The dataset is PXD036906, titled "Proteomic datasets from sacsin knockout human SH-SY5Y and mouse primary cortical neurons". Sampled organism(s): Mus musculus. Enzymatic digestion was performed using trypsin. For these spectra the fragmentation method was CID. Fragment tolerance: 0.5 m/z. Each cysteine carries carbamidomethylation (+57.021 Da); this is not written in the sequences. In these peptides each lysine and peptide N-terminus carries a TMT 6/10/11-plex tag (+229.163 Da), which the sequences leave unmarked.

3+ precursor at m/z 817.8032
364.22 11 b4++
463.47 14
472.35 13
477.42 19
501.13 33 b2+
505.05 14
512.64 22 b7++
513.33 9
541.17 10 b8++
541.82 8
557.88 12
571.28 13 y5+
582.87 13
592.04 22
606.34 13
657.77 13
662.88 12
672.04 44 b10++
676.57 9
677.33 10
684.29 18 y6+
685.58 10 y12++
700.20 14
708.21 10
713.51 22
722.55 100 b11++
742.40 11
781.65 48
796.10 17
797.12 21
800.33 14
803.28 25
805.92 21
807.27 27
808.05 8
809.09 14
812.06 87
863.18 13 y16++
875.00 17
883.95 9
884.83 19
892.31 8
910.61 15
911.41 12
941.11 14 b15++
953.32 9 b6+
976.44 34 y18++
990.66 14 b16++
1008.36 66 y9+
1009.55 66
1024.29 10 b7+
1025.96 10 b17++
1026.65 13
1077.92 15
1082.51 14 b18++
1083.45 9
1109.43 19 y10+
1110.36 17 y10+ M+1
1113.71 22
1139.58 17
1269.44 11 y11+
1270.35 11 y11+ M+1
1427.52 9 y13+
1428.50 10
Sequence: RDPELLAGTCTPVQLVALIR, 0.99
Formula: C105[13C]4H188N29[15N]O31S
Calculated monoisotopic mass: 2450.3882 Da
Precursor mass error: -0.2 ppm
Bond coverage: 13 of 19
Protein: Multiple inositol polyphosphate phosphatase 1 (Minpp1, Q9Z2L6)
Position in protein: 69-88
Taxon: Mus musculus